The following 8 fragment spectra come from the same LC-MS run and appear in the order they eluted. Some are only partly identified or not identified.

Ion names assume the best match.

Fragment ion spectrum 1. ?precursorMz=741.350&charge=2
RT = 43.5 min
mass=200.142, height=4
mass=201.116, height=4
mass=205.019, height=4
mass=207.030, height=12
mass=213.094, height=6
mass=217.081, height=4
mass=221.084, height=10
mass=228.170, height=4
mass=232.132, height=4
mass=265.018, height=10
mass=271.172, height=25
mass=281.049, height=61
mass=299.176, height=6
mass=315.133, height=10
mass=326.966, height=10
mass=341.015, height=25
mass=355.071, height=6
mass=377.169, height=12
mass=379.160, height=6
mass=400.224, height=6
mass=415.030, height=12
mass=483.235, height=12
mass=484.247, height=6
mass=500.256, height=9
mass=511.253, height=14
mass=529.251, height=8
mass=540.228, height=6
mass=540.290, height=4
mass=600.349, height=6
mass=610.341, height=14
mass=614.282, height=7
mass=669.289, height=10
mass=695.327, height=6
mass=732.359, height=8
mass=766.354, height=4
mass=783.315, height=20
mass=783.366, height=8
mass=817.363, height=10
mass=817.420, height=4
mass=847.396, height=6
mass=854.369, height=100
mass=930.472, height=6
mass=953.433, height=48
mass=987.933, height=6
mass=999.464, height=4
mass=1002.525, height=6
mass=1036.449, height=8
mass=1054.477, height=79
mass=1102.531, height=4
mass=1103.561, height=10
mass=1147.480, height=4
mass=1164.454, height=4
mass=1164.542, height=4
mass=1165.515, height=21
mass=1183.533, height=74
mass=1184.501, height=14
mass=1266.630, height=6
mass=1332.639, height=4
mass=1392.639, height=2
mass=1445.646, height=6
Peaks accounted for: y5 = 669.289; y6 +N = 783.315; y7 +A = 854.369; y8 +V = 953.433; y9 +T = 1054.477; y10 +E = 1183.533; b4 = 299.176; b6 +ET = 529.251; y9-H2O = 1036.449; y10-H2O = 1165.515; y13-H2O = 1392.639; b6-H2O = 511.253; internal-ANE = 315.133
Peptide: AGGIETVANEYSDR, 90%
Modified residues: none
Backbone bonds with an ion: 6 of 13
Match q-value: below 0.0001
Neutral mass: 1480.685 Da

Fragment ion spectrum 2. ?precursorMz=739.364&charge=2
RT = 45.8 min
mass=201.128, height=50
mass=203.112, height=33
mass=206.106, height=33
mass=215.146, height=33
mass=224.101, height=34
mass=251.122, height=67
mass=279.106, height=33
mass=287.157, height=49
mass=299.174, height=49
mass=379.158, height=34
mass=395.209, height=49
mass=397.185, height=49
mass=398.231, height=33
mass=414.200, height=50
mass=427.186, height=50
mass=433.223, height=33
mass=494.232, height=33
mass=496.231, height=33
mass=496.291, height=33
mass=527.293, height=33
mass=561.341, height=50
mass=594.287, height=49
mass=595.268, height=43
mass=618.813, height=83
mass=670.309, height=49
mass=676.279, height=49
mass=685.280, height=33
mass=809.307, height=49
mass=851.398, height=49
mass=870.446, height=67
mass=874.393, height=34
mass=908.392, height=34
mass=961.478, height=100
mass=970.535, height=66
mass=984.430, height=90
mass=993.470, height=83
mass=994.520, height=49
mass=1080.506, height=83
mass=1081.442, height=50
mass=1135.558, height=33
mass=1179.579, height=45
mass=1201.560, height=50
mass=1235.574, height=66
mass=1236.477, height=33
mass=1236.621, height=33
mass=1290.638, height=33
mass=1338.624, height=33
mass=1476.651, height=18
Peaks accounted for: y3 +GYR = 395.209; y9 = 993.470; y10 +S = 1080.506; y11 +V = 1179.579; b3 +GLQ = 299.174
Peptide: GLQVSGNGPC[Carbamidomethyl]LGYR, 90%
Modified residues: carbamidomethylation on C10
Backbone bonds with an ion: 4 of 13
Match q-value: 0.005
Neutral mass: 1476.713 Da

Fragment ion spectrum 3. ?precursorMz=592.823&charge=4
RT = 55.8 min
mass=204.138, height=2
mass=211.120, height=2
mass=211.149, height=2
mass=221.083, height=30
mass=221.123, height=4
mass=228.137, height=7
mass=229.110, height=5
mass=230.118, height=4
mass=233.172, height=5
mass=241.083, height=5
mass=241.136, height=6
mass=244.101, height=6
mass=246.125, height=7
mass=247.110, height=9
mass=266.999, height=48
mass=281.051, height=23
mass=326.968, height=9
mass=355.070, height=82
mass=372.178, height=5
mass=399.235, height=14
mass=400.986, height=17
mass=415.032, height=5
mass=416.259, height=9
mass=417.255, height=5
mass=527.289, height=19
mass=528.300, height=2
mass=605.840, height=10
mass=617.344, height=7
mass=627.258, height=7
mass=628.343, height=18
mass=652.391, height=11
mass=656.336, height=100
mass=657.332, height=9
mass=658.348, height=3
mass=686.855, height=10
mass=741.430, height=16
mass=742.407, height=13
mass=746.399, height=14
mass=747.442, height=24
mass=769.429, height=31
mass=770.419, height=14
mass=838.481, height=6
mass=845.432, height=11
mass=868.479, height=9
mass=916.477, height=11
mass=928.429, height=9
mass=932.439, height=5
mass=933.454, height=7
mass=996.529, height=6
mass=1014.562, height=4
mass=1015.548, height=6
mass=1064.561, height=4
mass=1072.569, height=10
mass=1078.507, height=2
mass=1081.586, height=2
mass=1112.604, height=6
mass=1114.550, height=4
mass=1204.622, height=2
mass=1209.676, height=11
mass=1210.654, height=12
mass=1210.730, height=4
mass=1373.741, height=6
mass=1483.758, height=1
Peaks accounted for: y3²⁺ +FLK = 204.138; y6 +PDK = 747.442; y9 +VEH = 1112.604; y10 +P = 1209.676; y11²⁺ +Y = 686.855; b3 +REL = 399.235; b4 +Q = 527.289; b5 +E = 656.336; b6 +L = 769.429; b7 +V = 868.479; b8 +Q = 996.529; y12-NH3 = 1483.758; a5 = 628.343
Peptide: RELQELVQYPVEHPDKFLK, 99%
Modified residues: none
Backbone bonds with an ion: 10 of 18
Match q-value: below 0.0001
Neutral mass: 2367.263 Da

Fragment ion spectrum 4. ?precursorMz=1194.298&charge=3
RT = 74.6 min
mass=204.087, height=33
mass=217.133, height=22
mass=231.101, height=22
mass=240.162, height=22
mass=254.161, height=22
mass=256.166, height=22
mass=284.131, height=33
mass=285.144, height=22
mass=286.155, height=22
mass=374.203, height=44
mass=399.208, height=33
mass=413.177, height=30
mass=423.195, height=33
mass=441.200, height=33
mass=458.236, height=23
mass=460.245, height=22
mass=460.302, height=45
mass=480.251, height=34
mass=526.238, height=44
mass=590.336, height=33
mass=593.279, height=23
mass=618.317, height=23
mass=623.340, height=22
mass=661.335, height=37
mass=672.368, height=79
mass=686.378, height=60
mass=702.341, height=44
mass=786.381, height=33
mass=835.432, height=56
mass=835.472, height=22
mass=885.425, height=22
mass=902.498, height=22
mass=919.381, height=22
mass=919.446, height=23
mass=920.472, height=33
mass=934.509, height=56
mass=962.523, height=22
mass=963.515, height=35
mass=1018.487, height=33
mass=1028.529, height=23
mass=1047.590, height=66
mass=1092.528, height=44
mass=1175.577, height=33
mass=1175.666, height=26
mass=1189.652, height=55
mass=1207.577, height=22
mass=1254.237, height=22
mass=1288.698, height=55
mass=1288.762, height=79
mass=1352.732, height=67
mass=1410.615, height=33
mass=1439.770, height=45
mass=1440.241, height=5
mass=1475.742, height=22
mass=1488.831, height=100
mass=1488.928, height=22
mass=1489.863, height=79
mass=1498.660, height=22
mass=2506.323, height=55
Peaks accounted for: y6 = 672.368; y7 +Y = 835.432; y8 +V = 934.509; y9 +I = 1047.590; y13 = 1488.831; y22 = 2506.323; y25²⁺ +PLY = 1440.241; b6 = 702.341; b4-NH3 = 441.200
Peptide: LTQDPFPLYPGEEIQQHVTVLQIVYPDTALR, 60%
Neutral mass: 3579.872 Da

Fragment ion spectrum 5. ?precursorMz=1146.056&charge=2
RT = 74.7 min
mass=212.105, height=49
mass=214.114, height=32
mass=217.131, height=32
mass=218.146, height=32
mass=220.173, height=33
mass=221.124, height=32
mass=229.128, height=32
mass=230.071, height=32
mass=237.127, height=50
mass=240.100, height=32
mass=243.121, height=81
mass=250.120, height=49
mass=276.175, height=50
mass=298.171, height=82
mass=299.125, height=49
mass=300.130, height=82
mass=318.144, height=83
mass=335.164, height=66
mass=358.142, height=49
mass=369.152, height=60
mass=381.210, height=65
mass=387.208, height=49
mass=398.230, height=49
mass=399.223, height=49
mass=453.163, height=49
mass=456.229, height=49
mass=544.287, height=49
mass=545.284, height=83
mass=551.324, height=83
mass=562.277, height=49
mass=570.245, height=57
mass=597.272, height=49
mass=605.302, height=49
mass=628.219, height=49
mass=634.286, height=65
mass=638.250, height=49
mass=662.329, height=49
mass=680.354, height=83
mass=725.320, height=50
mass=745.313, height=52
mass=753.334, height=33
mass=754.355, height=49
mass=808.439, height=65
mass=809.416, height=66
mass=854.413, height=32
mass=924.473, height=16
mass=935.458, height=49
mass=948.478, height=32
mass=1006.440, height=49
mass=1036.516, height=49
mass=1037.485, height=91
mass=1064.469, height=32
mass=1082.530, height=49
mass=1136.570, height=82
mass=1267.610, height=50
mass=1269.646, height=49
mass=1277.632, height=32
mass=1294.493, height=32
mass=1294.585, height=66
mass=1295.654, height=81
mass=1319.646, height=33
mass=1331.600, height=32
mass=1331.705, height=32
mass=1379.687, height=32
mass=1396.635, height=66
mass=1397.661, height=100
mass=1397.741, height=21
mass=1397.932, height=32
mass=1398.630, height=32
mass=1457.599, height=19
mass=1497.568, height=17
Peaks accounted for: y5 = 551.324; y6 +E = 680.354; y10 = 1037.485; y11 +V = 1136.570; y12 +M = 1267.610; y13 +E = 1396.635; b3 +GYP = 318.144; b3-H2O = 300.130
Peptide: GYPISTYIEMVNDGAESAVFK, 90%
Modified residues: none
Backbone bonds with an ion: 7 of 20
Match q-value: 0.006
Neutral mass: 2290.097 Da

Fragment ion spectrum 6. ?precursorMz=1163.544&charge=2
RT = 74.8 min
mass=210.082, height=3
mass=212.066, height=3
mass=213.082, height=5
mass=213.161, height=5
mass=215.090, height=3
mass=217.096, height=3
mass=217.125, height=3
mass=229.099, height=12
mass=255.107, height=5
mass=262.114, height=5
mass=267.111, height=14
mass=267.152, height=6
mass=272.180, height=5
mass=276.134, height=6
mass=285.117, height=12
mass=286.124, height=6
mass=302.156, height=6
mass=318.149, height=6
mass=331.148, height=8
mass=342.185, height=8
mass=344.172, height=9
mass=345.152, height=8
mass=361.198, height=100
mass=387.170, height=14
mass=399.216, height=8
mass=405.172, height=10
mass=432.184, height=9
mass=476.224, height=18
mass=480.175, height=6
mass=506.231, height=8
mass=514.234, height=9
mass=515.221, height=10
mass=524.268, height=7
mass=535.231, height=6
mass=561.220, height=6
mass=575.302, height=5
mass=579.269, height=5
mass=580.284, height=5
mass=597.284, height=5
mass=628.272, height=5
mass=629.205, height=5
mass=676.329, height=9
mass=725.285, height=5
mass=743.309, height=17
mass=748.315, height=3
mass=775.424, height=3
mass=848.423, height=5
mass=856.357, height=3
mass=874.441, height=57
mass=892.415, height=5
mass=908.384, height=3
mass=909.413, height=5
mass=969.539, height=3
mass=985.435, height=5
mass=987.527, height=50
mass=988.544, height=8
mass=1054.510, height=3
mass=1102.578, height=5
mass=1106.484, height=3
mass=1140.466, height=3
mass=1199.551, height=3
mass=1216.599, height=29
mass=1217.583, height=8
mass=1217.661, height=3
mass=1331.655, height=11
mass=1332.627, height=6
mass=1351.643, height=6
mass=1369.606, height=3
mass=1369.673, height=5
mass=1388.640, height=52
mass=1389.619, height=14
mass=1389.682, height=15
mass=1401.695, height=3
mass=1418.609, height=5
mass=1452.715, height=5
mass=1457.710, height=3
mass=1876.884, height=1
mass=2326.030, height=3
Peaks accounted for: y2 +WR = 361.198; y3 +D = 476.224; y7 = 874.441; y8 +L = 987.527; y10 +ND = 1216.599; y12 +GD = 1388.640; y16 = 1876.884; y2-NH3 = 344.172; b4-H2O = 285.117; b5-H2O = 432.184; internal-PM = 229.099; internal-PML = 342.185; internal-PMLGD = 514.234; internal-PMLGDN = 628.272
Peptide: GGSTFFPMLGDNDLPTTVDWR, 90%
Modified residues: none
Backbone bonds with an ion: 7 of 20
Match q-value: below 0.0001
Neutral mass: 2325.073 Da

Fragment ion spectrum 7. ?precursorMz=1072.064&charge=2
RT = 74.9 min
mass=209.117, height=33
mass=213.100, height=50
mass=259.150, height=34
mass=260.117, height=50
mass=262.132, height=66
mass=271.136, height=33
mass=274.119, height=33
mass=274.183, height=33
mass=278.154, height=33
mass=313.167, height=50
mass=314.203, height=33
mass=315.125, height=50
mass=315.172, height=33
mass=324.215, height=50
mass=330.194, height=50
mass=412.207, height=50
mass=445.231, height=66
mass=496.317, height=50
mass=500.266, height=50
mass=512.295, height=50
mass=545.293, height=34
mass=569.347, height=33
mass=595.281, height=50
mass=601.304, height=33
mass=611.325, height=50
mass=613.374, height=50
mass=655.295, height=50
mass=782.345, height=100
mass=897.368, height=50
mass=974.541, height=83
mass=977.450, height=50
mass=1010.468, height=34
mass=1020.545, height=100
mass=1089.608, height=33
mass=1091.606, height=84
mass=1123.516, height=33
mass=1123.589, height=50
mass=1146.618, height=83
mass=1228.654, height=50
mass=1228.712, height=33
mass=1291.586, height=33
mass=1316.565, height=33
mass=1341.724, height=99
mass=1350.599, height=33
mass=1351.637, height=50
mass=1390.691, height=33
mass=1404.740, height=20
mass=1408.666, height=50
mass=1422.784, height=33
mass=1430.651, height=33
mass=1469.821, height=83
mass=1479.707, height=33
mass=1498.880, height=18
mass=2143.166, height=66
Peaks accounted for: y2 +VR = 274.183; y5 +PLE = 613.374; y8 +LYM = 1020.545; y9 +A = 1091.606; y10 +H = 1228.654; y11 +L = 1341.724; y13 +GA = 1469.821; b12 = 1123.589
Peptide: STMVAALGALHALYMPLEVR, 90%
Modified residues: none
Backbone bonds with an ion: 7 of 19
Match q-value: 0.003
Neutral mass: 2142.113 Da

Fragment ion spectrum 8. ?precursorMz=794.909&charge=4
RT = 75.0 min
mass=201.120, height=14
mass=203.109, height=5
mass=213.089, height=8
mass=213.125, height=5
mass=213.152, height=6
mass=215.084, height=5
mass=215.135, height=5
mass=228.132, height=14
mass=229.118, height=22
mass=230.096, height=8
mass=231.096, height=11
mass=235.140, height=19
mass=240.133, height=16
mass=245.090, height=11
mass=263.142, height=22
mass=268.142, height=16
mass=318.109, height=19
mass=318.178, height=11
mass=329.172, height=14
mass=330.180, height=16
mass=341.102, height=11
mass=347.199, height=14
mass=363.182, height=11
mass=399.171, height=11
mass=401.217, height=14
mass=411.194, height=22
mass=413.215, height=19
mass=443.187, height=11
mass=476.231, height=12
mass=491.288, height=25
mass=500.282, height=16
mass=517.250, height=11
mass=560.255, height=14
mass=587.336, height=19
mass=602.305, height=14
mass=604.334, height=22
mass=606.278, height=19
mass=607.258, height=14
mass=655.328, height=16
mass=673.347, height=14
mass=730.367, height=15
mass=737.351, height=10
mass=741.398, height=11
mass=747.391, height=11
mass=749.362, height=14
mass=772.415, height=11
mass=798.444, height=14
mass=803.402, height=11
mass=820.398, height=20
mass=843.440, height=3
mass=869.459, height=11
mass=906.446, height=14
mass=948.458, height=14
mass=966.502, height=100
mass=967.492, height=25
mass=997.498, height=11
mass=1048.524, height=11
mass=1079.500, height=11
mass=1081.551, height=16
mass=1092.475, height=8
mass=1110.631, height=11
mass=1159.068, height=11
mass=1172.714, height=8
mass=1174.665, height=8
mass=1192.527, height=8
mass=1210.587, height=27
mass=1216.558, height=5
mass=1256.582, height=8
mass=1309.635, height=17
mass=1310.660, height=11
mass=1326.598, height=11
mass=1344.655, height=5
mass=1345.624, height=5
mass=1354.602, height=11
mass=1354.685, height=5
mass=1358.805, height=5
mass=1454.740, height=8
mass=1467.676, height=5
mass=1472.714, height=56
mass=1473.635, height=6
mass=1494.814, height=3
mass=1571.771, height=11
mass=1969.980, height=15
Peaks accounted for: y3 +EAK = 347.199; y4 +E = 476.231; y5 +K = 604.334; y6 +H = 741.398; y8 +AG = 869.459; y9 +P = 966.502; y10 +D = 1081.551; y11 +E = 1210.587; y12 +V = 1309.635; y12²⁺ = 655.328; y13 +Y = 1472.714; y14 +V = 1571.771; y18 = 1969.980; b3 +AVF = 318.178; y2-NH3 = 201.120; y17-NH3²⁺ = 948.458; b4-H2O = 401.217; b5-H2O = 500.282; b7-H2O = 730.367; internal-PAGH = 363.182
Peptide: AVFTVETISAGMGEVLVYVEDPAGHKEEAK, 90%
Modified residues: none
Backbone bonds with an ion: 13 of 29
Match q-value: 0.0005
Neutral mass: 3175.607 Da

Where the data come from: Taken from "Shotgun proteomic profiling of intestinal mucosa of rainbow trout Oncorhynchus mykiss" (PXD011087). The sample was taken from Oncorhynchus mykiss. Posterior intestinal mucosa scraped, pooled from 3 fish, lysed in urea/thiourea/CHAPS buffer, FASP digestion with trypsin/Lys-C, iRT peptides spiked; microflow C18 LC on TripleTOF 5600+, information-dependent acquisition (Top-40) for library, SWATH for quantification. Experimental condition: material: posterior intestinal mucosa; treatment: Yersinia ruckeri biotype 1 (CSF007-82) bath exposure; time: 3 days post exposure; extract: FASP tryptic digest. The proteins underwent trypsin digestion. Data acquired on TripleTOF 5600.